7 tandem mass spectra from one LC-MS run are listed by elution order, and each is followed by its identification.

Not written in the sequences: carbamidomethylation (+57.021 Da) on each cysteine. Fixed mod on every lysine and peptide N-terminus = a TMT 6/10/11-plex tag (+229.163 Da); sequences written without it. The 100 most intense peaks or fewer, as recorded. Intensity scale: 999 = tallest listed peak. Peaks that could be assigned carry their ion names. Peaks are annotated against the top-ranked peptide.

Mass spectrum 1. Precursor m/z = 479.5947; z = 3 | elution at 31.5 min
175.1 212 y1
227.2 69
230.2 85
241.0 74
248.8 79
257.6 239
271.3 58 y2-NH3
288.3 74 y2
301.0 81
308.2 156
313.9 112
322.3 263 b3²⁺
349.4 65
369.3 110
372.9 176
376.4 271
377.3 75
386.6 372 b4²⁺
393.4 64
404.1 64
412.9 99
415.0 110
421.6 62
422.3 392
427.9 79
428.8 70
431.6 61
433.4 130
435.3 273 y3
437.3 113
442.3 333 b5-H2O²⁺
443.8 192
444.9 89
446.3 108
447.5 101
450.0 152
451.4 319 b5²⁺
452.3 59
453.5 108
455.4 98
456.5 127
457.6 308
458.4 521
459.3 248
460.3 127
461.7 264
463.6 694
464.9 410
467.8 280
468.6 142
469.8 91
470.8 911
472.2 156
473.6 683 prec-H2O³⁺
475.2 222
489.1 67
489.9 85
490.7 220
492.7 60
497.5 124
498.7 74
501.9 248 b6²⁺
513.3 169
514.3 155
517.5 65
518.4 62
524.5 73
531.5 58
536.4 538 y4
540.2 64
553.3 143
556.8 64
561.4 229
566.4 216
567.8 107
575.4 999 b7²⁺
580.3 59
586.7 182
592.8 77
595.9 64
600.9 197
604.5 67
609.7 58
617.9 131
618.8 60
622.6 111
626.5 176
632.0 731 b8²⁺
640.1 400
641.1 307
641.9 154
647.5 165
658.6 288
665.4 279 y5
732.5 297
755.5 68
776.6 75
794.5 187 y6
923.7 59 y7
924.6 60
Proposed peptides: {"RQEEETFLR": "almost certain, 99%"}
Precursor mass error: +0.0 ppm | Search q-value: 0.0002 | Protein match: Kinesin-like protein KIF16B (KIF16B, Q96L93)

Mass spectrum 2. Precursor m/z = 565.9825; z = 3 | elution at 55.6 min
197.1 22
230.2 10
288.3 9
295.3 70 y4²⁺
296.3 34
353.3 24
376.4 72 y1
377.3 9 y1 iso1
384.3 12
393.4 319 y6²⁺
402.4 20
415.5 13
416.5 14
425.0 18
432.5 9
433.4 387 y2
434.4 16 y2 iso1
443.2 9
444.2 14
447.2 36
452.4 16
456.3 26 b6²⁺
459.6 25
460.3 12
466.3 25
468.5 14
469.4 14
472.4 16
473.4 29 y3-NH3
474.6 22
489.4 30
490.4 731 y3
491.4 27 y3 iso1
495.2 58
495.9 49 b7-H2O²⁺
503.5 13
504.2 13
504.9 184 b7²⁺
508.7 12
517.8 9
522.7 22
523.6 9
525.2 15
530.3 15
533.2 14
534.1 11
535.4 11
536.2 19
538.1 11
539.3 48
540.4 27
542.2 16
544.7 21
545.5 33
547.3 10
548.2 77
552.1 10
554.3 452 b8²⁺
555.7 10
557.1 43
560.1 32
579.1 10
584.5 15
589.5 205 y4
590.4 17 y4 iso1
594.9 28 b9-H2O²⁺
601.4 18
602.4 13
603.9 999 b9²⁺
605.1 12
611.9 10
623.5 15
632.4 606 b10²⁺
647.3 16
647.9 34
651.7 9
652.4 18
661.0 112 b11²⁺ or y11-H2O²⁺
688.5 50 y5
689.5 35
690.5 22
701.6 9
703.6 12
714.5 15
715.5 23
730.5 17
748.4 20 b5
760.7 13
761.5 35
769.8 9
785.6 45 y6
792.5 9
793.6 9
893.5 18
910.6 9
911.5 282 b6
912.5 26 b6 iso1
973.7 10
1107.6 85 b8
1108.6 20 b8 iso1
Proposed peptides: {"QSTDSYPVVGGK": "almost certain, 99%"}
Precursor mass error: +0.7 ppm | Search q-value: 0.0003 | Protein match: Nuclear factor of activated T-cells, cytoplasmic 1 (NFATC1, O95644)

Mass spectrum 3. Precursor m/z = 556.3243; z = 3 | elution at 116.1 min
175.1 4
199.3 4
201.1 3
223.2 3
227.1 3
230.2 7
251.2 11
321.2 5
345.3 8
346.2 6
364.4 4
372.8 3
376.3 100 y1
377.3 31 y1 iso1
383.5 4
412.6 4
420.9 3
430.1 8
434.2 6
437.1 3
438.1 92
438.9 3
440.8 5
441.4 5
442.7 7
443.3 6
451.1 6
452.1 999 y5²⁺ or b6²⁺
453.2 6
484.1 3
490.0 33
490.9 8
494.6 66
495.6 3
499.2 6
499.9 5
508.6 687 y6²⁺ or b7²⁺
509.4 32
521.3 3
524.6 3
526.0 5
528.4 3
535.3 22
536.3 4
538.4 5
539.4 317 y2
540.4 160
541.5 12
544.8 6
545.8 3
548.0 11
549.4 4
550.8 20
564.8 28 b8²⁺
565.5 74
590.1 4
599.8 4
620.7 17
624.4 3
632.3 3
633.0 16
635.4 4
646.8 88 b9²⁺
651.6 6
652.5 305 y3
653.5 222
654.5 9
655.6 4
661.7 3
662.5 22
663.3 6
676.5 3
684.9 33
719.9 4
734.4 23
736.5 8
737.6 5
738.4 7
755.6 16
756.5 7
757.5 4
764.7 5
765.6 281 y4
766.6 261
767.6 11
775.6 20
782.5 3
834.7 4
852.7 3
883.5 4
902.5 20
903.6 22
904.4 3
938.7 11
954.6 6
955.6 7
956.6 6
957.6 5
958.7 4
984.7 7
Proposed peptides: {"DSGYLHLLYK": "almost certain, 99%"}
Precursor mass error: +0.9 ppm | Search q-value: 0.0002 | Protein match: Nuclear pore complex protein Nup214 (NUP214, P35658)

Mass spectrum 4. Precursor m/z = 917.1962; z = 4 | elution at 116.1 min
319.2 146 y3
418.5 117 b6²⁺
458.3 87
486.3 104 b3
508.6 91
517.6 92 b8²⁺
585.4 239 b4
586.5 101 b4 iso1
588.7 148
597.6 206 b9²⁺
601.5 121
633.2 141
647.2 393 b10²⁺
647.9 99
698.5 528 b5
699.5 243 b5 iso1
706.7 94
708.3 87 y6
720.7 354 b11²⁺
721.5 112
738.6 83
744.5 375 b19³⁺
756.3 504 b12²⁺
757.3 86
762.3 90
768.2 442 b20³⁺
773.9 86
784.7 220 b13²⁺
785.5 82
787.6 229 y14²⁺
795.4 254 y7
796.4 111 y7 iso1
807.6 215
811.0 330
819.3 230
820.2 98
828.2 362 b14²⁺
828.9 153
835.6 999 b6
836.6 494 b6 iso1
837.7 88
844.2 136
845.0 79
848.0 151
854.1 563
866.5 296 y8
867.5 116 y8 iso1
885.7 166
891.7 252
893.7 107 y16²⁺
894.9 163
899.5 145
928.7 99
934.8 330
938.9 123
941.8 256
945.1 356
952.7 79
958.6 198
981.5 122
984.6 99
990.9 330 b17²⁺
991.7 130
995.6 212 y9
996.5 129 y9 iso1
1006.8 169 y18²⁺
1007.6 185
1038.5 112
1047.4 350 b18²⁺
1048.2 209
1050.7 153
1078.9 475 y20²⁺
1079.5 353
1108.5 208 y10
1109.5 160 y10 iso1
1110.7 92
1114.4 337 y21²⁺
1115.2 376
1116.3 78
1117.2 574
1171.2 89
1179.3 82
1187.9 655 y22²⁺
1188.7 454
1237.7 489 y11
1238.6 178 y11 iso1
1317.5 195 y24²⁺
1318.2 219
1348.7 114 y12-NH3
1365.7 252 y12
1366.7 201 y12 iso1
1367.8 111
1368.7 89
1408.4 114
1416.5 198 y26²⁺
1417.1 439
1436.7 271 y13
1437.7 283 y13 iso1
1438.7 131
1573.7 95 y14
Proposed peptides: {"QGAVLHPTCVFAGSPEVLHAQELEASNCDGSR": "almost certain, 99%"}
Precursor mass error: -0.2 ppm | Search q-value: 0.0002 | Protein match: Probable ATP-dependent RNA helicase DHX34 (DHX34, Q14147)

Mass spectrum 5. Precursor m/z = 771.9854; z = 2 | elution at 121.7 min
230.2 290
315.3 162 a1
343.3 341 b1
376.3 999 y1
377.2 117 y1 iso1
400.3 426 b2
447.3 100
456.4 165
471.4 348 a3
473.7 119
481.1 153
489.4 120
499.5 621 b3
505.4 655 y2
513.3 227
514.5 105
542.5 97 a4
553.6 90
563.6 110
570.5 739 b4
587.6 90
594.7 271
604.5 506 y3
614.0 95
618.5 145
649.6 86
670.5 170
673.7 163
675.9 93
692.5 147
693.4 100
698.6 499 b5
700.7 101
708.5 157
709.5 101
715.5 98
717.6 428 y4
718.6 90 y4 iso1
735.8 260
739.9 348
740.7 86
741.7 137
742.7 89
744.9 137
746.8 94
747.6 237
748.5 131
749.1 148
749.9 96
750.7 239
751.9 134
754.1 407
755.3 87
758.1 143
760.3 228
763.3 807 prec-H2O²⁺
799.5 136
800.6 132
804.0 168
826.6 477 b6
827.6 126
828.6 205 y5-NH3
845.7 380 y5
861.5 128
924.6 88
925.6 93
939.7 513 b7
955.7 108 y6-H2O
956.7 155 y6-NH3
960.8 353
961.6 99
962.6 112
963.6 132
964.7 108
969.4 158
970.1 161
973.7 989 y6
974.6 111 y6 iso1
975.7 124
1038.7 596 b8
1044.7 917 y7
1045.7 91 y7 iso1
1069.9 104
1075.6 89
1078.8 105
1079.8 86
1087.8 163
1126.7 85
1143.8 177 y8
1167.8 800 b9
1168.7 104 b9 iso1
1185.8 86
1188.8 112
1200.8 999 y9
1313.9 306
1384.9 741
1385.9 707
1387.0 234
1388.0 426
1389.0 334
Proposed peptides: {"LGVAQQLVEK": "almost certain, 99%"}
Precursor mass error: +1.0 ppm | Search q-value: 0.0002 | Protein match: Ankyrin repeat and SAM domain-containing protein 6 (ANKS6, Q68DC2)

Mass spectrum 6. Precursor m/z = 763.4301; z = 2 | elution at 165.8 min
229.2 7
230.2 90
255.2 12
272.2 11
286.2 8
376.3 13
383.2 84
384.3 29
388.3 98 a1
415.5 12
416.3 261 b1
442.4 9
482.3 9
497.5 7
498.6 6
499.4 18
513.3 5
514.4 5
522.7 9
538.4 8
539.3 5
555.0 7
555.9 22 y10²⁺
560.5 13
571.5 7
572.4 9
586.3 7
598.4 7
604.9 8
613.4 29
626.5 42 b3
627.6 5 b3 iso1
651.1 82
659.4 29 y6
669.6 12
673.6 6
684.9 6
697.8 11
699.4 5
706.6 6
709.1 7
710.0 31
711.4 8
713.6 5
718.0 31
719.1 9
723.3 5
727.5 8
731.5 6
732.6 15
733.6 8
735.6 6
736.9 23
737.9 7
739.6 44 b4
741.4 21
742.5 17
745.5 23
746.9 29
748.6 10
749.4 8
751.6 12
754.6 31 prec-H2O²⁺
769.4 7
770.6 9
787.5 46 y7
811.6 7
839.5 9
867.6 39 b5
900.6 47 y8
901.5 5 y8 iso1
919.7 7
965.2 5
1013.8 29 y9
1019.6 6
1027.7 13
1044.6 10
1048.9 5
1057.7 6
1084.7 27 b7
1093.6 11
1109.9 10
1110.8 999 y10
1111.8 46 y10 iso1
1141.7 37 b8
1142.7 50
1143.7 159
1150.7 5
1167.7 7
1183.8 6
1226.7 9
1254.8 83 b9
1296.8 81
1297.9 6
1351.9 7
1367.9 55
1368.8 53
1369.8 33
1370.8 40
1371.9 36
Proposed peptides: {"WPLLQCGGLPR": "almost certain, 99%"}
Precursor mass error: +1.2 ppm | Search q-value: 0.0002 | Protein match: Zinc finger protein 335 (ZNF335, Q9H4Z2)

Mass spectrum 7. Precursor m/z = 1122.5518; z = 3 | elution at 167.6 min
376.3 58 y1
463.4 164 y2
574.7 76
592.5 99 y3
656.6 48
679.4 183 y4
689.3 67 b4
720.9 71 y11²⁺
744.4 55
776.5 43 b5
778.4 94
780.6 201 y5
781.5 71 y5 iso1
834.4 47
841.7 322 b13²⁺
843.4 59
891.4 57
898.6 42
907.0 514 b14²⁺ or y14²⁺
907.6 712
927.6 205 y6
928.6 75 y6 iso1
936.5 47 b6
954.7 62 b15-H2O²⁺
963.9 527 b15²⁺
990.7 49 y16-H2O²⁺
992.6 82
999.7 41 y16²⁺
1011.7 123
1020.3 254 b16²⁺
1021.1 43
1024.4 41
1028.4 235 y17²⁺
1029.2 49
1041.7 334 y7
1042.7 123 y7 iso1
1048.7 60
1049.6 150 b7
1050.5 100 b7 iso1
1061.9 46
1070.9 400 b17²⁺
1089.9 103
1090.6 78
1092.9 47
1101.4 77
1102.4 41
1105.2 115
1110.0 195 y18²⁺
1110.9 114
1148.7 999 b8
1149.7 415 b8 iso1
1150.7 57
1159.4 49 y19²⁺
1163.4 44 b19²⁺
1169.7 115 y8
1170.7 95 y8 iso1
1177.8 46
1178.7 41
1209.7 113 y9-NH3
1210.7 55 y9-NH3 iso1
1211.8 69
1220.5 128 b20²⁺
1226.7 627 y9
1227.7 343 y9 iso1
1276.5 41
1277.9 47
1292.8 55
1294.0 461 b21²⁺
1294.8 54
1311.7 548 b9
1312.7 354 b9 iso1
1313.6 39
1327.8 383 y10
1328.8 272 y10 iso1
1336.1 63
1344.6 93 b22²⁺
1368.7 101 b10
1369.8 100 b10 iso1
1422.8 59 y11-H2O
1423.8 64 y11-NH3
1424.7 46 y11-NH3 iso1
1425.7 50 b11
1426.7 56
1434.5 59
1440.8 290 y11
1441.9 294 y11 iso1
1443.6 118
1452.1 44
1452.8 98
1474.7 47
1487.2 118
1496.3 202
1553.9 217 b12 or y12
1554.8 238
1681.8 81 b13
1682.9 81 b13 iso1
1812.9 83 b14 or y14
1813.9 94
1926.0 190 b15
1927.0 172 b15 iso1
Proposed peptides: {"QDTDSCLVYGGQQMILTGQNFTSESK": "almost certain, 99%"}
Precursor mass error: +0.4 ppm | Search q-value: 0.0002 | Protein match: Nuclear factor of activated T-cells, cytoplasmic 2 (NFATC2, Q13469)

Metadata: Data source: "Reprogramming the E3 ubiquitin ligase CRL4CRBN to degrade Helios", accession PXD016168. The sample was obtained from Homo sapiens. The sample: run type: fraction series; strain: Jurkat; material: cells; health: T-cell acute lymphoblastic leukemia cell line; time: 4 hours; tmt channels: vehicle (DMSO) x3, ALV1 1 µM, ALV2 1 µM; fraction: 18. enzyme=trypsin. Mass spectrometer Orbitrap Fusion Lumos, fragmentation CID. Fragment m/z values are accurate only to about 0.5.